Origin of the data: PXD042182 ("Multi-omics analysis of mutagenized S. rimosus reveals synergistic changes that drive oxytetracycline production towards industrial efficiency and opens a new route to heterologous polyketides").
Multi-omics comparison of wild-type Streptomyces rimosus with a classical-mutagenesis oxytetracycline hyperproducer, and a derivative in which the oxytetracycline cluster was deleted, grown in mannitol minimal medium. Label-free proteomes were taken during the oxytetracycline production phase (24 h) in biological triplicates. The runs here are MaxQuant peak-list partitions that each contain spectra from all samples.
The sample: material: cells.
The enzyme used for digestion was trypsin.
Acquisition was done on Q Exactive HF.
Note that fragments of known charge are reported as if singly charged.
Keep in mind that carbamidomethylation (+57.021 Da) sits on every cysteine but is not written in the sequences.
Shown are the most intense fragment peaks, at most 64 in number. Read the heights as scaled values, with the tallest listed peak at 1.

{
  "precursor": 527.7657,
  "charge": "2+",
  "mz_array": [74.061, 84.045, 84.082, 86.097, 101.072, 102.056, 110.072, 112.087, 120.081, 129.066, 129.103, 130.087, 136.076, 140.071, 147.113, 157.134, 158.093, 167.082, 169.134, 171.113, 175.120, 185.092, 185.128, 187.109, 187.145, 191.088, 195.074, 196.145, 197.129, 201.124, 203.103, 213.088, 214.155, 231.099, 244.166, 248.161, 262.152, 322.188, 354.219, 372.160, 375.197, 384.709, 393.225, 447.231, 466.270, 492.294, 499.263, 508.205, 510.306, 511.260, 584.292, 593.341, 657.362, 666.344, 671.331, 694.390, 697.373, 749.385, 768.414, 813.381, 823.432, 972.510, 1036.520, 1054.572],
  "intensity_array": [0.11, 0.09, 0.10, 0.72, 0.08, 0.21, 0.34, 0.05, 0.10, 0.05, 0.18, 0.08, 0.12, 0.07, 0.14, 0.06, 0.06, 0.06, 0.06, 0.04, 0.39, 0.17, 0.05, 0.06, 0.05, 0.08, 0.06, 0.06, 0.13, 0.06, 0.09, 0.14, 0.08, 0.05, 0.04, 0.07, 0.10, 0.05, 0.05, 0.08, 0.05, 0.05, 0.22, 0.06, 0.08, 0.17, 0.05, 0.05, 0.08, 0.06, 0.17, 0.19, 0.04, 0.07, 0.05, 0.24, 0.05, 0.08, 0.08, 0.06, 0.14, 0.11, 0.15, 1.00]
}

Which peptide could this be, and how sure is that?
QIM[Oxidation]AEFATK 95%

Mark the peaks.
immonium T at 74.061, immonium E-H2O at 84.045, immonium K-NH3 at 84.082, immonium L/I at 86.097, a1+ at 101.072, immonium E at 102.056, immonium F at 120.081, y1-H2O+ at 129.103, y1-NH3+ at 130.087, y1+ at 147.113, a2+ at 214.155, y2+ at 248.161, b3-NH3+ at 372.160, y4+ at 466.270, y6+ at 666.344, y7-CH4SO+ at 749.385, y7+ at 813.381
Looks chimeric with: ETETTVAFR [z=2] - y1+ at 175.120, b2+ at 231.099, y2+ at 322.188, y3+ at 393.225, y4+ at 492.294, y5+ at 593.341, y6+ at 694.390, y7+ at 823.432